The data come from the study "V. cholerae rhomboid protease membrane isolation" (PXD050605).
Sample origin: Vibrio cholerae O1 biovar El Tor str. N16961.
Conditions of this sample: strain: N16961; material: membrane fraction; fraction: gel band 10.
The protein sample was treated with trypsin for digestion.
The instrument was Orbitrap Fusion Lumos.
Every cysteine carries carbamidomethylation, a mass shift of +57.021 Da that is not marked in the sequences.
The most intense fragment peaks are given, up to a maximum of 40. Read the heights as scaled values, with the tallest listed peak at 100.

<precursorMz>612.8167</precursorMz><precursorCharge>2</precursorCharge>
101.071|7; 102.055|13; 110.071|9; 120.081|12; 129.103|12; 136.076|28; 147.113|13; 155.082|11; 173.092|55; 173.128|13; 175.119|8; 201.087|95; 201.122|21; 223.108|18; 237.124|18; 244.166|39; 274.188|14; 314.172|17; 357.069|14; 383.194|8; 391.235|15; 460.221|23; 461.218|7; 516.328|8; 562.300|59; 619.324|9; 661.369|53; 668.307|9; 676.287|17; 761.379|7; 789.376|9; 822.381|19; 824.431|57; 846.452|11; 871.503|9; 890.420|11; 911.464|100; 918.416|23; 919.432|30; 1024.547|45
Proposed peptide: AELSYVGNFPK, almost certain, 99%
Modifications: none
Calculated mass: 1223.6186 Da
Share of listed intensity explained: 66%
Backbone bonds with an ion: 8 of 10
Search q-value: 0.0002
Protein match: Lipoprotein (VC_0973, Q9KTC9)
Taxon: Vibrio cholerae
Order taken from the database: A1-E2, G7-N8
Peak annotations: 147.113 is y1 | 244.166 is y2 | 391.235 is y3 | 562.300 is y5 | 661.369 is y6 | 824.431 is y7 | 911.464 is y8 | 1024.547 is y9 | 201.087 is b2 | 314.172 is b3 | 129.103 is y1-H2O | 383.194 is b4-H2O | 173.092 is a2 | 102.055 is imm(E) | 120.081 is imm(F) | 136.076 is imm(Y)